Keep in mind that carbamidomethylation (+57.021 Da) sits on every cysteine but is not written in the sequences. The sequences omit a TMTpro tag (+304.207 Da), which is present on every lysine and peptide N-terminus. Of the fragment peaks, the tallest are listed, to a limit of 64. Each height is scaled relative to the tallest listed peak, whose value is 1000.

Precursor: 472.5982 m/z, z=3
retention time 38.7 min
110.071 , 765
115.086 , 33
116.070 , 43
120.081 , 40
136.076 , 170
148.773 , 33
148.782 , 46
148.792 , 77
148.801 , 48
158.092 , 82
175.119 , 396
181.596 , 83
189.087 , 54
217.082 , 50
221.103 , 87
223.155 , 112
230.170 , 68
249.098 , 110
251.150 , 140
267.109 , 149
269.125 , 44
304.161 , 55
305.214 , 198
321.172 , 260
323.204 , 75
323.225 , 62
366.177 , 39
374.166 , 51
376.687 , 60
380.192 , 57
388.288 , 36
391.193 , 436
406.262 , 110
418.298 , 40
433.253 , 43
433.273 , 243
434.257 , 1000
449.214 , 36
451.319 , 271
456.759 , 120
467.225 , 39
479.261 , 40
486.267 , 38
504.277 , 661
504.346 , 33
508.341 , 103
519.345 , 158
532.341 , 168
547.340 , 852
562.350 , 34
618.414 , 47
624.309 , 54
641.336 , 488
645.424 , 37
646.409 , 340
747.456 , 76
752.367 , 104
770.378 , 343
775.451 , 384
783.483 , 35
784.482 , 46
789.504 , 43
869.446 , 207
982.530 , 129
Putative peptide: EIVEHLSER 0.99
Matched intensity: 80%
Bond coverage: 8 of 8
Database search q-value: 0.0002
Precursor neutral mass: 1414.773 Da
Order not shown by the fragments: none
Assignments: 175.119 (y1); 304.161 (y2); 391.193 (y3); 504.277 (y4); 641.336 (y5); 321.172 (y5++); 770.378 (y6); 869.446 (y7); 982.530 (y8); 434.257 (b1); 547.340 (b2); 646.409 (b3); 775.451 (b4); 456.759 (b5++); 158.092 (y1-NH3); 374.166 (y3-NH3); 486.267 (y4-H2O); 624.309 (y5-NH3); 752.367 (y6-H2O); 376.687 (y6-H2O++); 406.262 (a1); 519.345 (a2); 618.414 (a3); 747.456 (a4); 189.087 (int(SE-CO)); 217.082 (int(SE)); 223.155 (int(HL-CO)); 249.098 (int(EH-H2O)); 251.150 (int(HL)); 267.109 (int(EH)); 366.177 (int(VEH)); 380.192 (int(EHL)); 467.225 (int(EHLS)); 479.261 (int(IVEH)); 110.071 (immonium H); 305.214 (whole tag)

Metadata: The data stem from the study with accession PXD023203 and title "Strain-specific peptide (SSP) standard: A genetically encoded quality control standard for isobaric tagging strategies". organism=Mus musculus. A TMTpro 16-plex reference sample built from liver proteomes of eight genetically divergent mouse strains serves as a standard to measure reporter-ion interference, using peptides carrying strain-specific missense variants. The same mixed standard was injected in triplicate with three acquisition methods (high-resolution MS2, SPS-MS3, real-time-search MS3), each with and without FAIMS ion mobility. The sample: material: liver; mixed channels: liver from 8 mouse strains (129S1/SvImJ, A/J, C57BL/6J, CAST/EiJ, NOD/ShiLtJ, NZO/HlLtJ, PWK/PhJ, WSB/EiJ). The protein sample was treated with trypsin for digestion. Mass spectrometer Orbitrap Eclipse, fragmentation HCD.